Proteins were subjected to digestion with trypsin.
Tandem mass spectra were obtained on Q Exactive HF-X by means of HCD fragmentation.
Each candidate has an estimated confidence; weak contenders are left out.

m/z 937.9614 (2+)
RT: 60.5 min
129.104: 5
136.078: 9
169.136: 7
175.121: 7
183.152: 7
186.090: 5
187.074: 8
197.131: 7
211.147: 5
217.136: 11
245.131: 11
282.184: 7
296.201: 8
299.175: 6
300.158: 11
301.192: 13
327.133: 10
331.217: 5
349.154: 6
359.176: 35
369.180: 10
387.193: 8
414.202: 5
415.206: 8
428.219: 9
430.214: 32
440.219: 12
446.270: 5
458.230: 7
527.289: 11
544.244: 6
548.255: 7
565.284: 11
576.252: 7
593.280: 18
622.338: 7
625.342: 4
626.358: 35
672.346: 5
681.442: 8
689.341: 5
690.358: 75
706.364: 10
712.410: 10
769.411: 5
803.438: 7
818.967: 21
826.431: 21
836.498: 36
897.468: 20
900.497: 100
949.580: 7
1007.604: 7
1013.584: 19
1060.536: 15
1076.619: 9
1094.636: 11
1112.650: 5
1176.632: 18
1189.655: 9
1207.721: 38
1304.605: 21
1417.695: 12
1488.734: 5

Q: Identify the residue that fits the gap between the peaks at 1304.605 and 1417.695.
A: A gap of 113.090 fits leucine or isoleucine (L/I), residue mass 113.084.

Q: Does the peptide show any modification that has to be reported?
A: No, there is none to report.

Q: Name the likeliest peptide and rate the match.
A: DALSALDEYAGFYQGVR (prob. 0.99)

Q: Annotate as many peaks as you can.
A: 175.121 = y1 | 331.217 = y3 | 622.338 = y5 | 769.411 = y6 | 826.431 = y7 | 897.468 = y8 | 1060.536 = y9 | 1304.605 = y11 | 1417.695 = y12 | 1488.734 = y13 | 187.074 = b2 | 300.158 = b3 | 387.193 = b4 | 458.230 = b5 | 369.180 = b4-H2O | 440.219 = b5-H2O | 349.154 = internal YQG | 136.078 = Y immonium
Apparently also in the isolation window: IGQEVGKPVVSIPFNAYIPIPM[Oxidation]GIEK, charge 3, m/z 938.20; its peaks: 299.175 = b3 | 428.219 = b4 | 446.270 = y4 | 527.289 = b5 | 690.358 = y6 | 712.410 = b7 | 803.438 = y7 | 900.497 = y8 | 1007.604 = b10 | 1013.584 = y9 | 1094.636 = b11 | 1207.721 = b12